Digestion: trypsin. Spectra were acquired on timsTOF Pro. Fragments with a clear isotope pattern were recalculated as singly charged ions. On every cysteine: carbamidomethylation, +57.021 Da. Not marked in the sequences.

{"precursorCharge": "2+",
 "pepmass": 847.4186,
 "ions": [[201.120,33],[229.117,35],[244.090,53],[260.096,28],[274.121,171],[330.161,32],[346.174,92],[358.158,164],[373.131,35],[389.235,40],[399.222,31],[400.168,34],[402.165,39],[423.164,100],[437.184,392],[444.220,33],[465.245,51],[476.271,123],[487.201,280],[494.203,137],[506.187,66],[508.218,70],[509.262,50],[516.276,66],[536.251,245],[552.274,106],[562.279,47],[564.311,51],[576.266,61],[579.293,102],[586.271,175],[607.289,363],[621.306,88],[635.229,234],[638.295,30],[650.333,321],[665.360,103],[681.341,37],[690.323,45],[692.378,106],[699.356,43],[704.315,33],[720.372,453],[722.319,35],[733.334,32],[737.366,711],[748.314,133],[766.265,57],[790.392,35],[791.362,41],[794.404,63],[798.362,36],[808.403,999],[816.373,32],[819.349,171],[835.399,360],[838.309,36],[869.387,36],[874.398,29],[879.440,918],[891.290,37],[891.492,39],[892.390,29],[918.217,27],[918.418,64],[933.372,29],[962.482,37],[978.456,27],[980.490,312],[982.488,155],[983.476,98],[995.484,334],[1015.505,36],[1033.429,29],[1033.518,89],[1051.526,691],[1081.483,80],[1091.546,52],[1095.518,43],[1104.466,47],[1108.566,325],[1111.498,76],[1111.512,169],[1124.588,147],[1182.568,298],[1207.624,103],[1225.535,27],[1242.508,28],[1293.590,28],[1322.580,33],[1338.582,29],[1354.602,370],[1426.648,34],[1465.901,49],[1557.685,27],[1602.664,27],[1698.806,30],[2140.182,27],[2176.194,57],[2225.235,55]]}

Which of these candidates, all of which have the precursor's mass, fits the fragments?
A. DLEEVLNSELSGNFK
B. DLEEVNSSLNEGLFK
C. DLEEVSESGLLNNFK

Selected: A, DLEEVLNSELSGNFK. How many b and y ions match? 12 for A, 6 for B and 6 for C.

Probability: 99%
Annotated peaks: 465.245 = y4 | 552.274 = y5 +S | 665.360 = y6 +L | 794.404 = y7 +E | 995.484 = y9 +NS | 1108.566 = y10 +L | 1207.624 = y11 +V | 229.117 = b2 +DL | 358.158 = b3 +E | 487.201 = b4 +E | 586.271 = b5 +V | 699.356 = b6 +L | 978.456 = y9-NH3 | 1091.546 = y10-NH3 | 681.341 = b6-H2O | 201.120 = a2 | 330.161 = a3